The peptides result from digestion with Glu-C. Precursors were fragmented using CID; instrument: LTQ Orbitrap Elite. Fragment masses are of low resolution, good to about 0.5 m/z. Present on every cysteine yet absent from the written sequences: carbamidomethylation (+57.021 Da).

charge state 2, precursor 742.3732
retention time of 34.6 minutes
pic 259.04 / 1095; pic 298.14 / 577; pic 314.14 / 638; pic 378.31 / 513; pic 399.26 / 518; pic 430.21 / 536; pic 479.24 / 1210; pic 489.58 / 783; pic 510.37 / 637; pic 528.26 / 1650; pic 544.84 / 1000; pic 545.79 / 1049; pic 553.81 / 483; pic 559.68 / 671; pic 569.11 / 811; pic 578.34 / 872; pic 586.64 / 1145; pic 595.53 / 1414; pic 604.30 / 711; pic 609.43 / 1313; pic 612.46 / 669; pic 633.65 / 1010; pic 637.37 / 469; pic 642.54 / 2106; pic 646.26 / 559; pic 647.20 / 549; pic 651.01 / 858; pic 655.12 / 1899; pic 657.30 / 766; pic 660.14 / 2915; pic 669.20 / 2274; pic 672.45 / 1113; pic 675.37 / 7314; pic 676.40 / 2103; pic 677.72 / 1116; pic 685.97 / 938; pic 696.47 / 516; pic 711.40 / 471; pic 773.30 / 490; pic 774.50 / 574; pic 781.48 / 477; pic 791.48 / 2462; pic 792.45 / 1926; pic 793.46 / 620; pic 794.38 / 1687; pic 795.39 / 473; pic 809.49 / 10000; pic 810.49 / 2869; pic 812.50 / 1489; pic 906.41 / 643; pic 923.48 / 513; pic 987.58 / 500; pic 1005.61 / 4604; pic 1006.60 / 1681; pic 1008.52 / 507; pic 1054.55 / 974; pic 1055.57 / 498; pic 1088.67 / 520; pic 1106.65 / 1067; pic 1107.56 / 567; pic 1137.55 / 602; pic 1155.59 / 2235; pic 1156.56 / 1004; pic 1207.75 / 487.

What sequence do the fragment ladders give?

The precursor has m/z 742.3732 and charge 2+, which gives a neutral mass of 1482.732 Da.

Reading from the C-terminal end, the y series starts at water plus a proton (19.018):
y? 378.31: +359.29 = a gap, left open
y? 479.24: +100.93 = T
y? 578.34: +99.10 = V
y? 675.37: +97.03 = P
y? 812.50: +137.13 = H
y? 1054.55: +242.05 = a gap consistent with E + L/I, or K/Q + N
y? 1155.59: +101.04 = T
The last y ion falls 328.15 short of MH+, which corresponds to a gap, left open

Take a proton (1.007) as the start and read the b series from the N-terminus:
b? 430.21: +429.20 = a gap, left open
b? 672.45: +242.24 = a gap consistent with E + L/I, or K/Q + N
b? 809.49: +137.04 = H
b? 906.41: +96.92 = P
b? 1005.61: +99.20 = V
b? 1106.65: +101.04 = T
b? 1207.75: +101.10 = T
Beyond the last b ion, up to the whole peptide (MH+, less water): 257.98 = possibly E + E

These singly charged ions give only part of the sequence: <gap 328.15>T<gap 242.24>HPVTT<gap 257.98>.

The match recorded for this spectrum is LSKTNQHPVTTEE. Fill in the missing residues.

LSK accounts for the 328.15 gap (calc. 328.211).
NQ accounts for the 242.24 gap (calc. 242.102).
EE accounts for the 257.98 gap (calc. 258.085).
Whole peptide: calculated 1482.731 Da, measured 1482.732.

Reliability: very high
Fragment matches:
y3+: 378.31
y4+: 479.24
y5+: 578.34
y6+: 675.37
y7+: 812.50
y9+: 1054.55
y10+: 1155.59
y11++: 642.54
y12++: 685.97
b4+: 430.21
b6+: 672.45
b7+: 809.49
b8+: 906.41
b9+: 1005.61
b10+: 1106.65
b11+: 1207.75
y6-H2O+: 657.30
y7-H2O+: 794.38
y8-NH3+: 923.48
y10-H2O+: 1137.55
b7-H2O+: 791.48
b9-H2O+: 987.58
b10-H2O+: 1088.67
a7+: 781.48
y6+ M+1: 676.40
y7-H2O+ M+1: 795.39
b7+ M+1: 810.49
b9+ M+1: 1006.60
y9+ M+1: 1055.57
b10+ M+1: 1107.56
y10+ M+1: 1156.56